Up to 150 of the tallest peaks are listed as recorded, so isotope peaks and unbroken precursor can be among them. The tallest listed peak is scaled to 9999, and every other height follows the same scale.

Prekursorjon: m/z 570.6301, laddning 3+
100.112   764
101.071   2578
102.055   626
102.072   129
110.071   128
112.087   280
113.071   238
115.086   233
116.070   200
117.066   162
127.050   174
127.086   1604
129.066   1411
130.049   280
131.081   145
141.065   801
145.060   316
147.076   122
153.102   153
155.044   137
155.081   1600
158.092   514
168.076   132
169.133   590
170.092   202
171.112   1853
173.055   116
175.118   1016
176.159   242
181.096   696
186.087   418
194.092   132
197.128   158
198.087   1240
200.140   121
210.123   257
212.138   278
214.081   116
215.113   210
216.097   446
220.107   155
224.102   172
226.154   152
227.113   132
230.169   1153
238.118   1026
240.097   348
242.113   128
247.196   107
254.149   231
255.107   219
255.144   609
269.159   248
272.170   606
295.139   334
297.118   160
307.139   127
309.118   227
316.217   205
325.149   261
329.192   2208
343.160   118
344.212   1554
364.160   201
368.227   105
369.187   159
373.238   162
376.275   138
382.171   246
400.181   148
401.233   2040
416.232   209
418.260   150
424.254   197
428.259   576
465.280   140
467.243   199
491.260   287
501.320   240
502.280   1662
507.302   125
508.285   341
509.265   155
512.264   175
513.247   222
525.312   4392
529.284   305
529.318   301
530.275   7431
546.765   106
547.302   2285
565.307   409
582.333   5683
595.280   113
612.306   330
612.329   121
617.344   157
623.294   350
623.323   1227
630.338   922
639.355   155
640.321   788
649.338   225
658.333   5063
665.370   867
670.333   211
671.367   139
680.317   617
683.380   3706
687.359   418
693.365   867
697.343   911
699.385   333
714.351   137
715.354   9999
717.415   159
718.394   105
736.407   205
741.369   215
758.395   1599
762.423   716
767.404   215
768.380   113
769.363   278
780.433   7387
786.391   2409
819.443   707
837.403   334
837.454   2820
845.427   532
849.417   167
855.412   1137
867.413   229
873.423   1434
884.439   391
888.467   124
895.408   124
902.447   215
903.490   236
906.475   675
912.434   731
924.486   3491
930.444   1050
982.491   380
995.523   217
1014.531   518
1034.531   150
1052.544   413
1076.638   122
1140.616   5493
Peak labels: 715.354 -> b5, 530.275 -> b3, 780.433 -> y8, 582.333 -> y6, 658.333 -> b4, 525.312 -> y5, 683.380 -> y7, 924.486 -> y10, 837.454 -> y9, 101.071 -> imm. Q, 786.391 -> b6, 329.192 -> y3, 401.233 -> b2, 502.280 -> a3, 127.086 -> internal GP-28, 155.081 -> internal GP, 758.395 -> a6, 344.212 -> b1, 873.423 -> b7, 129.066 -> internal GA, 198.087 -> internal GAS-18, 230.169 -> cleaved tag, 855.412 -> b7-18, 930.444 -> b8, 175.118 -> y1, 630.338 -> a4, 697.343 -> b5-18, 665.370 -> y7-18, 640.321 -> b4-18, 912.434 -> b8-18, 762.423 -> y8-18, 819.443 -> y9-18, 906.475 -> y10-18, 102.055 -> imm. E, 255.144 -> y2-17, 272.170 -> y2, 169.133 -> internal PV-28, 428.259 -> y4, 845.427 -> a7, 158.092 -> y1-17, 216.097 -> internal GAS, 186.087 -> internal QG, 687.359 -> a5, 1052.544 -> y12, 565.307 -> y6-17, 508.285 -> y5-17, 145.060 -> internal SG, 112.087 -> imm. R-17, 769.363 -> b6-17, 254.149 -> internal GPV, 513.247 -> b3-17, 995.523 -> y11, 902.447 -> a8, 316.217 -> a1, 512.264 -> b3-18, 127.050 -> internal SG-18, 224.102 -> internal SGP-18, 117.066 -> internal SG-28, 373.238 -> a2, 197.128 -> internal PV, 1034.531 -> y12-18, 242.113 -> internal SGP, 343.160 -> internal SGPT, 768.380 -> b6-18
Interpretation: (tmt)-NGEQGASGPTGPVGPR
Confidence: 99%
Mods: a TMT 6/10/11-plex tag on the N-terminus
Molecular formula: C68[13C]4H117N22[15N]O25
Mass error: -0.6 ppm
Explained intensity: 75%
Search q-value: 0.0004
Protein match: Uncharacterized protein (NEMVEDRAFT_v1g204742, A7S046)
Protein positions: 789-804
Neutral mass: 1708.868 Da
Order taken from the database: none

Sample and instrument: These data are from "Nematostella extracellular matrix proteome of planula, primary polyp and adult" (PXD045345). Sample source (organism): Nematostella vectensis. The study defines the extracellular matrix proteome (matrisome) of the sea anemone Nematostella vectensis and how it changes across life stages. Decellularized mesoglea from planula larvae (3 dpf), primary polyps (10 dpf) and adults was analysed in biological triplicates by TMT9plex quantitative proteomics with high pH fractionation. Experimental condition: material: decellularized mesoglea (extracellular matrix). The protease here was trypsin. The experiment used Q Exactive as its mass spectrometer.